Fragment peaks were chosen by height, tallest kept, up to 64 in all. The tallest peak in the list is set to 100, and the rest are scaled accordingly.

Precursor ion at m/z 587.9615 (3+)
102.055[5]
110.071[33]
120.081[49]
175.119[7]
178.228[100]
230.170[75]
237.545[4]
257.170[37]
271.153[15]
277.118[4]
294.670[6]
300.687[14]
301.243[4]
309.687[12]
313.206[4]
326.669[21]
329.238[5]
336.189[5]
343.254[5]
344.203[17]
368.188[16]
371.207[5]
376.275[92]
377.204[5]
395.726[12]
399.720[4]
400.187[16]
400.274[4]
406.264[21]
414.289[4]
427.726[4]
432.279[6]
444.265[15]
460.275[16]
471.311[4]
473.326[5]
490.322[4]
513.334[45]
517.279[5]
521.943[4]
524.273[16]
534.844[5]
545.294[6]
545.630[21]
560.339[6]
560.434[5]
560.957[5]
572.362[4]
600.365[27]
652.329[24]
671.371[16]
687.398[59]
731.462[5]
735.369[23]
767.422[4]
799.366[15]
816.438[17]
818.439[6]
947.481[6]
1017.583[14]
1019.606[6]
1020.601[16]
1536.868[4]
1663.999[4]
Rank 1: [+229.1629]-M[+15.9949]FQM[+15.9949]FESSHK[+229.1629]
How sure: almost certain
Mods: a TMT 6/10/11-plex tag on the N-terminus, oxidation on M1, oxidation on M4 and a TMT 6/10/11-plex tag on K10 | Theoretical neutral mass: 1760.8632 Da | Bond coverage: 9 of 9 | Observed mass: 1760.863 Da | Order not shown by the fragments: none
Annotated peaks:
ion	m/z
y1	376.275
whole tag	230.170
y4	687.398
F immonium	120.081
y2	513.334
y2 2+	257.170
H immonium	110.071
y3	600.365
b3	652.329
b4-CH4SO	735.369
y4 2+	344.203
y5	816.438
b2-CH4SO	460.275
b2	524.273
b4	799.366
y3 2+	300.687
E immonium	102.055
b1	377.204
y5-H2O 2+	399.720
FE internal	277.118

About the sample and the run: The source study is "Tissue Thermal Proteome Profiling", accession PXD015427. Taxon: Rattus norvegicus. Digestion of the proteins employed trypsin. Fragmentation: HCD; instrument: Q Exactive.